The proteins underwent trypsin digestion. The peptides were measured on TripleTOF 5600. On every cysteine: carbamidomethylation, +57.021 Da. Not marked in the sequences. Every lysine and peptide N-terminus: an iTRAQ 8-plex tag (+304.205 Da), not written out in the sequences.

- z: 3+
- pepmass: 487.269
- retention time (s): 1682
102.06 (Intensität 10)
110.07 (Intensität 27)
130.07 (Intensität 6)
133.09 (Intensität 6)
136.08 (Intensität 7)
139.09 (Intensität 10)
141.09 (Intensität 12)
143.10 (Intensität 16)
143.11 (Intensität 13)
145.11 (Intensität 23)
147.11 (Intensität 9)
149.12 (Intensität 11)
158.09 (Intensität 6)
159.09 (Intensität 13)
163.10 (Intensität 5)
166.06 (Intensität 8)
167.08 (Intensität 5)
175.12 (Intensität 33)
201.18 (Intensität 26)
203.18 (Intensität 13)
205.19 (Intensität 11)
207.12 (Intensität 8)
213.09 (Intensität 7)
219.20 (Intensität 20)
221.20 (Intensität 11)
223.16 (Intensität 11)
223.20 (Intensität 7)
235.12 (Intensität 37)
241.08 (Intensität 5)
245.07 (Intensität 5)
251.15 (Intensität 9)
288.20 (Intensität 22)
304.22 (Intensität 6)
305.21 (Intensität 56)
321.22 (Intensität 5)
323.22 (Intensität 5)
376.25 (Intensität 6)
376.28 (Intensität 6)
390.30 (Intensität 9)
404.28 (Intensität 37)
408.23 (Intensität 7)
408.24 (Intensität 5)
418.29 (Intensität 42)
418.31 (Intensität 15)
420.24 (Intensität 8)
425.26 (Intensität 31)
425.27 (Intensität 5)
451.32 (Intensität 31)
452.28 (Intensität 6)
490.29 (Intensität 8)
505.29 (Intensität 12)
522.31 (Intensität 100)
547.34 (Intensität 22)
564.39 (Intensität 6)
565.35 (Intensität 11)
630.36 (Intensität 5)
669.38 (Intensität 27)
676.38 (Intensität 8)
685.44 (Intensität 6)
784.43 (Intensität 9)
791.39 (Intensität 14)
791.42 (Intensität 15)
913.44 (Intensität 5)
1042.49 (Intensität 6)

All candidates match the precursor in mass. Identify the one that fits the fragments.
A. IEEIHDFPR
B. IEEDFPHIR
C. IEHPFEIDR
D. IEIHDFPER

The answer is B. Counting the matched b and y ions gives 7 for A, 12 for B, 5 for C and 5 for D.

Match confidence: 0.90
Annotated peaks:
102.06  immonium E
110.07  immonium H
158.09  y1-NH3
175.12  y1
207.12  internal PH-CO
223.16  internal HI-CO
235.12  internal PH
251.15  internal HI
288.20  y2
305.21  intact tag
390.30  a1
408.23  y3-NH3
418.29  b1
425.26  y3
505.29  y4-NH3
522.31  y4
547.34  b2
669.38  y5
676.38  b3
784.43  y6
791.42  b4
913.44  y7
1042.49  y8